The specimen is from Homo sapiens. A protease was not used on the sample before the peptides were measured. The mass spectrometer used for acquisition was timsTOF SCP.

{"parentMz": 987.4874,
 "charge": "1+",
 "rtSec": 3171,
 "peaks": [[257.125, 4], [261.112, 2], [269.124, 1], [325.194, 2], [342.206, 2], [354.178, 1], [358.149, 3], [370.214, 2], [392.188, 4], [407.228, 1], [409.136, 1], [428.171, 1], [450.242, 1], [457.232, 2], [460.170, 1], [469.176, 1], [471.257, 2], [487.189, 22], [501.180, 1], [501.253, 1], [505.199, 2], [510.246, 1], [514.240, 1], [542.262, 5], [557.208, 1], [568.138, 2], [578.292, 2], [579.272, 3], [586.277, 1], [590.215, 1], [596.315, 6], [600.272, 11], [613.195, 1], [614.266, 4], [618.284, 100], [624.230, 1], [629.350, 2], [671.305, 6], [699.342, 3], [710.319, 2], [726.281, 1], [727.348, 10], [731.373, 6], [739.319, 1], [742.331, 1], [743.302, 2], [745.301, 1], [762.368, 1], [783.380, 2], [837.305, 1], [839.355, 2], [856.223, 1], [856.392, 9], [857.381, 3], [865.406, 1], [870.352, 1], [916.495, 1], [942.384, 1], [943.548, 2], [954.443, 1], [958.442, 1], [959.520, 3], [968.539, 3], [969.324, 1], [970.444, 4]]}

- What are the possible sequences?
  GQALPEMEI, probability 99%

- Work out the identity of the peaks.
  {"392.188": "y3+", "618.284": "y5+", "731.373": "y6+", "257.125": "b3+", "370.214": "b4+", "596.315": "b6+", "727.348": "b7+", "856.392": "b8+", "600.272": "y5-H2O+", "450.242": "b5-NH3+", "578.292": "b6-H2O+", "579.272": "b6-NH3+", "710.319": "b7-NH3+", "839.355": "b8-NH3+", "970.444": "precursor-NH3+", "358.149": "int PEM", "487.189": "int PEME", "857.381": "b8+ iso1"}